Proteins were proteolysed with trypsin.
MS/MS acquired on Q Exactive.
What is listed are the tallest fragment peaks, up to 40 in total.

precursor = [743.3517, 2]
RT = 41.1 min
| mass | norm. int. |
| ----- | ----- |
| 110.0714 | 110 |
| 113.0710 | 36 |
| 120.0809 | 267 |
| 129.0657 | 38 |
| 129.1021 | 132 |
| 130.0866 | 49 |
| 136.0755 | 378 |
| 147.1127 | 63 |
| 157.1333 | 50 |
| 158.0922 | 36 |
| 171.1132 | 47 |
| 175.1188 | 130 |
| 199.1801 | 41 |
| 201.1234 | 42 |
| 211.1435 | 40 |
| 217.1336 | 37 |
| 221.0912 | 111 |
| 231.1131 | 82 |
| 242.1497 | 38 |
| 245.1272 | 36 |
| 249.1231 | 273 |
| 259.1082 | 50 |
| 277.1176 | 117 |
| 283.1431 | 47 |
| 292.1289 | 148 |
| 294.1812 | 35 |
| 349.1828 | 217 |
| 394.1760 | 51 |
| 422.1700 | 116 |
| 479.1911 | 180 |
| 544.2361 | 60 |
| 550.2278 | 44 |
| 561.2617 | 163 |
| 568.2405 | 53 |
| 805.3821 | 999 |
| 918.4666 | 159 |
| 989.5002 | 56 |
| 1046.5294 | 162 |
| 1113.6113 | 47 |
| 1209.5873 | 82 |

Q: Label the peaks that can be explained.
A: y1 at 175.1188, y3 at 349.1828, y5 at 561.2617, y7 at 805.3821, y8 at 918.4666, y9 at 989.5002, y10 at 1046.5294, y11 at 1209.5873, b2 at 277.1176, b5 at 568.2405, y1-NH3 at 158.0922, y2-NH3 at 245.1272, y5-NH3 at 544.2361, b2-H2O at 259.1082, b3-H2O at 422.1700, b4-H2O at 479.1911, b5-H2O at 550.2278, a2 at 249.1231, int. GA at 129.0657, int. LP at 211.1435, int. YG at 221.0912, int. GAL at 242.1497, int. YGA at 292.1289, immonium F at 120.0809, immonium Y at 136.0755

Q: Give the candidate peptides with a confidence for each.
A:
#1 EFYGALPFPDSSR - 99%

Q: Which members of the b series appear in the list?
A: b2 and b5.

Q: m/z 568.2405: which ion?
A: The ion b5 gives the peak at m/z 568.2405; it corresponds to the first 5 residues (EFYGA), charge 1+.